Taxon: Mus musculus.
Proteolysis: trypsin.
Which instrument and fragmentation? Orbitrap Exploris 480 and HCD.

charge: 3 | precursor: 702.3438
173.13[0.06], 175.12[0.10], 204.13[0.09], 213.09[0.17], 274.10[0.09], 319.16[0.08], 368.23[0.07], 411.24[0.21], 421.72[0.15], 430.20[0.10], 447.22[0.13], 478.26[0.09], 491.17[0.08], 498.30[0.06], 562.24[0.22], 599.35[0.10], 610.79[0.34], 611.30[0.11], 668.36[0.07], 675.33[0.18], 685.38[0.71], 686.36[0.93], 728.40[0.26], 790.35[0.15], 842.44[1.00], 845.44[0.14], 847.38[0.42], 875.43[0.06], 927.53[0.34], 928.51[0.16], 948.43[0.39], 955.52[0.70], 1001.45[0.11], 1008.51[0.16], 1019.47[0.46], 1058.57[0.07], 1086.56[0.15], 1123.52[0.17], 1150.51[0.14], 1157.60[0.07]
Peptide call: VREITENLMATGDLDQDGK (prob. 99%)
PTMs: none
Elemental formula: C86H145N25O34S
Precursor error: -0.5 ppm
Bonds covered: 14 of 18
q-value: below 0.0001
From protein: Plastin-2 (Lcp1, Q61233)
Taxon: Mus musculus
Neutral mass: 2104.010 Da
Order not shown by the fragments: V1-I4, G18-K19
Fragment ions:
m/z 204.13: y2
m/z 274.10: internal TGD
m/z 319.16: y3
m/z 421.72: b7++
m/z 430.20: y4-NH3
m/z 447.22: y4
m/z 478.26: b8++
m/z 498.30: b4
m/z 562.24: y5
m/z 599.35: b5
m/z 675.33: y6
m/z 728.40: b6
m/z 790.35: y7
m/z 842.44: b7
m/z 847.38: y8
m/z 927.53: a8
m/z 948.43: y9
m/z 955.52: b8
m/z 1001.45: y10-H2O
m/z 1019.47: y10
m/z 1058.57: a9
m/z 1086.56: b9
m/z 1150.51: y11
m/z 1157.60: b10